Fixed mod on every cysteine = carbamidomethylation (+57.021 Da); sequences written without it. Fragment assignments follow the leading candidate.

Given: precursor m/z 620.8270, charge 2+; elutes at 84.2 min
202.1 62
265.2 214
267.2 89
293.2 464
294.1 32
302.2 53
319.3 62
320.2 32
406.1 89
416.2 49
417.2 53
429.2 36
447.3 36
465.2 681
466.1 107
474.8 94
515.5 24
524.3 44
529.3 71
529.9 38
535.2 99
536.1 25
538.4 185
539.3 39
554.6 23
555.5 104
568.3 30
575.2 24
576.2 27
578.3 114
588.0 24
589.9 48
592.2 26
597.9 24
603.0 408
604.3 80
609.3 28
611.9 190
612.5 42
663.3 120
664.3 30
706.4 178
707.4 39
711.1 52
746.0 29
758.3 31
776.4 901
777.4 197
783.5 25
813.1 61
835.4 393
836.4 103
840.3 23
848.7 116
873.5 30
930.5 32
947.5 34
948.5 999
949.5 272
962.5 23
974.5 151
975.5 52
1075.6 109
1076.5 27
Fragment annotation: 265.2 = a2, 267.2 = y2, 293.2 = b2, 406.1 = b3, 447.3 = y4-H2O, 465.2 = y4, 466.1 = y4 M+1, 474.8 = y8(2+), 535.2 = b4, 536.1 = b4 M+1, 538.4 = b9(2+), 578.3 = y5, 611.9 = prec-H2O(2+), 663.3 = b5, 664.3 = b5 M+1, 706.4 = y6, 707.4 = y6 M+1, 758.3 = b6-H2O, 776.4 = b6, 777.4 = b6 M+1, 835.4 = y7, 836.4 = y7 M+1, 873.5 = b7, 930.5 = y8-H2O, 948.5 = y8, 949.5 = y8 M+1, 974.5 = b8, 975.5 = b8 M+1, 1075.6 = b9, 1076.5 = b9 M+1
Peptide: YEIEKIPTTF [99%]
Theoretical neutral mass: 1239.6387 Da
Backbone bonds with an ion: 8 of 9
Protein: Apolipoprotein D (APOD, P05090)
Location: 47-56
Order not fixed by the main ion series: Y1-E2

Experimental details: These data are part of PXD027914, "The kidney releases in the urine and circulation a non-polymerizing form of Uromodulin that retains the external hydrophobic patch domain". Species: Homo sapiens. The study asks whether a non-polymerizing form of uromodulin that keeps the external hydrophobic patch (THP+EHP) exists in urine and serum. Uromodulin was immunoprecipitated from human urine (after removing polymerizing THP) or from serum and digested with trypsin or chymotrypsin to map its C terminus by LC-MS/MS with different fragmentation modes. Conditions of this sample: method: Orbitrap Fusion Lumos, chymotrypsin digest, CID. Enzymatic digestion was performed using chymotrypsin. Fragment ions were generated by CID. Fragment masses are of low resolution, good to about 0.5 m/z.